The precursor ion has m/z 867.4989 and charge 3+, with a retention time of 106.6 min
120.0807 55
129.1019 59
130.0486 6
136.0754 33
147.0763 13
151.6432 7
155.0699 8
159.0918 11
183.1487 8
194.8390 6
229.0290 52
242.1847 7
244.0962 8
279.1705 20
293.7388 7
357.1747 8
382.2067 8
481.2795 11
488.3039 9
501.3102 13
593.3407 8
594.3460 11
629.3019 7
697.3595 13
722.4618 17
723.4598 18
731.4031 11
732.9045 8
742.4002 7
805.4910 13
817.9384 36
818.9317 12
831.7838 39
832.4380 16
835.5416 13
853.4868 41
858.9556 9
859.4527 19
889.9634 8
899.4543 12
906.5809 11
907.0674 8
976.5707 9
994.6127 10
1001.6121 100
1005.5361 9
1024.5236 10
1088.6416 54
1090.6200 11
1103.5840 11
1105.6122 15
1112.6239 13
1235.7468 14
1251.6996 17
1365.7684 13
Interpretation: KLPNGLVIASLENYSPVSRIGLFI
Certainty: 90%
Theoretical neutral mass: 2599.4738 Da
Error: +0.4 ppm
Bond coverage: 10 of 23
From protein: Cytochrome b-c1 complex subunit 2, mitochondrial (UQCRC2, P22695)
Peaks accounted for:
ion	m/z
y2	279.1705
y7	805.4910
y9	1001.6121
y9 2+	501.3102
y10	1088.6416
y11	1251.6996
y12	1365.7684
b2	242.1847
b7	722.4618
b8	835.5416
b9	906.5809
b12	1235.7468
b10-NH3	976.5707
b10-H2O 2+	488.3039
int(LEN)	357.1747
int(LPNG)	382.2067
int(PNGLV)	481.2795
immonium F	120.0807
immonium Y	136.0754

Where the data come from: The sample analysed here came from Homo sapiens. The sample: material: frontal cortex; clinical group: Alzheimer's disease. enzyme=Lys-N. Fragmentation by HCD; spectra measured on Orbitrap Eclipse.